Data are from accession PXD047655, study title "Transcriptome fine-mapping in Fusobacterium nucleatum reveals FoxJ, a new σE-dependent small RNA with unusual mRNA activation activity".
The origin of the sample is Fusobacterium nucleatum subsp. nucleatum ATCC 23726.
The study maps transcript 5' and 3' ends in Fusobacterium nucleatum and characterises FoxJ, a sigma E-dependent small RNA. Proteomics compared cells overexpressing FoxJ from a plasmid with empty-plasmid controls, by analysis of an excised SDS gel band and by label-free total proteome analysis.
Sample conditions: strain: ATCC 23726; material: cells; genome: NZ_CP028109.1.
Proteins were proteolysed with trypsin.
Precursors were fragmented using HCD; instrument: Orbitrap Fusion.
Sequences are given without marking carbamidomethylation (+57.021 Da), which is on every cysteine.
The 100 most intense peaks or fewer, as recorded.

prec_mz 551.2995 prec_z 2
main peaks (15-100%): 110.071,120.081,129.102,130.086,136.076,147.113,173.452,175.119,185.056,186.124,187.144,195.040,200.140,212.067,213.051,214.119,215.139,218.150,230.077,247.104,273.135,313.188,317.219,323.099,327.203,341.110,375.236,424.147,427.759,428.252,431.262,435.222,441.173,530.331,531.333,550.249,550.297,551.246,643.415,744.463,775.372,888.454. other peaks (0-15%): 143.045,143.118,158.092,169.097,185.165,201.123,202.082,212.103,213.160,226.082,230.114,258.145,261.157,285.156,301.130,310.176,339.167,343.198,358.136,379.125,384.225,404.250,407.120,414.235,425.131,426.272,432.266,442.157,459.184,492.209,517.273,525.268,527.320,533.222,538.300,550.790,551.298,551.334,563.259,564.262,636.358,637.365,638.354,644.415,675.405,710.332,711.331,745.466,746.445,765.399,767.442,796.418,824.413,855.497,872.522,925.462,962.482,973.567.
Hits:
* DNQTIVNVAK (prob. 99%)
Formula: C46H80N14O17
Calculated monoisotopic mass: 1100.5826 Da
Intensity explained: 50%
Protein match: Glycerol-3-phosphate dehydrogenase [NAD(P)+] (gpsA, D5REE7)
Residues whose order the peaks leave open: D1-N2
Fragment ions: y1-H2O = 129.102; y1-NH3 = 130.086; y1 = 147.113; y2-H2O = 200.140; y2-NH3 = 201.123; a2 = 202.082; b2-H2O = 212.067; b2-NH3 = 213.051; y2 = 218.150; b2 = 230.077; int NVA = 285.156; int VNV = 313.188; y3 = 317.219; int IVN = 327.203; b3-NH3 = 341.110; int QTI = 343.198; b3 = 358.136; int VNVA = 384.225; y4-NH3 = 414.235; int IVNV = 426.272; y8-H2O^2 = 427.759; y8-NH3^2 = 428.252; y4 = 431.262; y4 iso1 = 432.266; b4-H2O = 441.173; b4-NH3 = 442.157; b4 = 459.184; y5 = 530.331; y5 iso1 = 531.333; prec^2 = 551.298; y6 = 643.415; y6 iso1 = 644.415; y7 = 744.463; y7 iso1 = 745.466; y8-NH3 = 855.497; y8 = 872.522